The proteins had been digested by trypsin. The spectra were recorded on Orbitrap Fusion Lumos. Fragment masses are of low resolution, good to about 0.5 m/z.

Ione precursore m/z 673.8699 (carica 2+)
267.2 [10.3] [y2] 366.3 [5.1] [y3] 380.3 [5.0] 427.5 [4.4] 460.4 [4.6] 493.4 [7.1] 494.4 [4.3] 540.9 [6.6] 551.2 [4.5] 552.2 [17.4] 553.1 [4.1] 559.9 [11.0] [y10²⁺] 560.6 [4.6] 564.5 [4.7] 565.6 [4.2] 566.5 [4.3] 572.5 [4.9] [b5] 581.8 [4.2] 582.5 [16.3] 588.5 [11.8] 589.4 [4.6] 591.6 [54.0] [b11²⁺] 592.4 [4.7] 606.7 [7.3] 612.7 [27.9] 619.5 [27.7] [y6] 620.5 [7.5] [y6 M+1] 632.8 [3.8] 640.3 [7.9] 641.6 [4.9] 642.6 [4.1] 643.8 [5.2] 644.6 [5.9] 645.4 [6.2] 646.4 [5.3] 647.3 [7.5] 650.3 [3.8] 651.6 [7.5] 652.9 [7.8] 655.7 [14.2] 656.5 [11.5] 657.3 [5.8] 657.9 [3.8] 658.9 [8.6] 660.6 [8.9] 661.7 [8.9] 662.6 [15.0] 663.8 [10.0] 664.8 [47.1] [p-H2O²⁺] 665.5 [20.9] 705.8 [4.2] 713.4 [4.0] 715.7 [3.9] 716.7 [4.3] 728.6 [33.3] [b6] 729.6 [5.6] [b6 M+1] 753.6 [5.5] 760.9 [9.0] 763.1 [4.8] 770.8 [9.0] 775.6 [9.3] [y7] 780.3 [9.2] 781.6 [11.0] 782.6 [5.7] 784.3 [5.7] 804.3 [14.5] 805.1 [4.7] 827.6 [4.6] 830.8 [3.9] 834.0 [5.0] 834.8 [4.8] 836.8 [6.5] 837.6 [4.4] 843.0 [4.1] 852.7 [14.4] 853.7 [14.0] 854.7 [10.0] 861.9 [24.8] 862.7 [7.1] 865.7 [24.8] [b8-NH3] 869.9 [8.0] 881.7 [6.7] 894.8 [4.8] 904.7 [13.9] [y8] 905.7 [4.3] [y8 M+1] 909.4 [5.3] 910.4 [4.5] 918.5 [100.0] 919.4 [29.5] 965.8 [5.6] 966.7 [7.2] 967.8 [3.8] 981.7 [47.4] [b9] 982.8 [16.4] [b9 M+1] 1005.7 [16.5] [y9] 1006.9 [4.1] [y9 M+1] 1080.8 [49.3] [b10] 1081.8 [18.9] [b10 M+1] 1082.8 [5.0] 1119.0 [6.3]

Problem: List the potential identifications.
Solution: IDLTERPGVVTF (confidence 0.99)

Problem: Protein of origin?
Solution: p-coumaroyl shikimate/quinate 3'-hydroxylase (C3'H1-2, D8SCG3), residues 494 to 505.

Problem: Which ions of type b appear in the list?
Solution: b5, b6, b9, b10 and b11.

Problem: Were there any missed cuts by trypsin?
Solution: Zero.